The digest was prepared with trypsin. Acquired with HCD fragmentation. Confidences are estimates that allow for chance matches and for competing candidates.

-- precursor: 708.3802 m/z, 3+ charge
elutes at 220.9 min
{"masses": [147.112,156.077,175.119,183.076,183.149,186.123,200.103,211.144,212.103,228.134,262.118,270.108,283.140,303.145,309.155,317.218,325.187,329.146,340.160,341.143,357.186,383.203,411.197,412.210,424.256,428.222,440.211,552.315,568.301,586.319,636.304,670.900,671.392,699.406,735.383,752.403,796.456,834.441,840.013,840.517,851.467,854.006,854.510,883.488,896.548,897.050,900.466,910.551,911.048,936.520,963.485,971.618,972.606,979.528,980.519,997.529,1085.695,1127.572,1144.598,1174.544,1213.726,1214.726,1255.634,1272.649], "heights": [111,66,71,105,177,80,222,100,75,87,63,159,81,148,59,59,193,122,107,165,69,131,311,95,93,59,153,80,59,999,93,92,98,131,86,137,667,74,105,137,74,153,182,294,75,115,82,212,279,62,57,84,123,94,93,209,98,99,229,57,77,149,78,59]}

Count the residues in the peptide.
21 residues long.

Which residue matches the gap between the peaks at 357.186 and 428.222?
A gap of 71.036 fits alanine (A), residue mass 71.037.

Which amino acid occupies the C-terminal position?
K, that is, lysine.

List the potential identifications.
(carb)-GAGKAPLNVQFNSPLPGDAVK
Assignment confidence: confident, 99%
Could also be: none in contention

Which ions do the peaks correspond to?
* 147.112 = y1
* 183.149 = int. PL-CO
* 186.123 = int. GK
* 211.144 = int. PL
* 228.134 = int. LN
* 262.118 = int. FN
* 270.108 = int. PGD
* 317.218 = y3
* 325.187 = int. PLN
* 340.160 = b4-NH3
* 341.143 = int. PGDA
* 357.186 = b4
* 411.197 = b5-NH3
* 424.256 = int. PLNV
* 428.222 = b5
* 440.211 = int. PGDAV
* 552.315 = int. PLNVQ
* 568.301 = y6-H2O
* 586.319 = y6
* 699.406 = y7
* 735.383 = b8-NH3
* 752.403 = b8
* 796.456 = y8
* 834.441 = b9-NH3
* 851.467 = b9
* 883.488 = y9
* 979.528 = b10
* 997.529 = y10
* 1127.572 = y11-NH3
* 1144.598 = y11
* 1255.634 = y12-NH3
* 1272.649 = y12

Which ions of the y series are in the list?
y1, y3, y6, y7, y8, y9, y10, y11 and y12.

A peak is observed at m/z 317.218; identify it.
The signal at m/z 317.218 is annotated y3: the last 3 residues (AVK), charge 1+.

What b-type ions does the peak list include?
b4, b5, b8, b9 and b10.